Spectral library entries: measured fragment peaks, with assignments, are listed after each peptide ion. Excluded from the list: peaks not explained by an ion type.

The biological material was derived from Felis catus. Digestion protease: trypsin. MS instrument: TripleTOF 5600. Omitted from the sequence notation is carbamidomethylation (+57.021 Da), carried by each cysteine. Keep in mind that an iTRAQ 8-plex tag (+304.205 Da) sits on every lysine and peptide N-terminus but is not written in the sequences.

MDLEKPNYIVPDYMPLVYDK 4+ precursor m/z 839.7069
136.076	60	Imm-Y
305.211	38	whole tag
310.209	21	internal-IVP
342.184	12	internal-MPL
376.151	52	internal-PDY
436.255	19	b1
451.313	76	y1
551.279	50	b2
566.342	47	y2
664.361	12	b3
729.404	100	y3
793.415	22	b4
828.468	34	y4
906.501	54	b10^2+
941.574	13	y5
1012.552	15	b12^2+
1038.616	13	y6
1225.695	14	b5
1436.798	26	b7
1571.873	31	a8
1599.855	64	b8
1712.953	77	b9
1812.055	82	b10
Posterior probability: 0.99

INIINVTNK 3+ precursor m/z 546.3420
228.133	7	internal-NI
305.210	6	whole tag
390.300	6	a1
418.291	45	b1
451.311	31	y1
504.343	7	a2
532.338	100	b2
548.343	3	y2-NH3
565.353	16	y2
617.428	13	a3
645.418	58	b3
666.414	14	y3
758.497	7	b4
872.544	12	b5
879.524	4	y5
Posterior probability: 0.99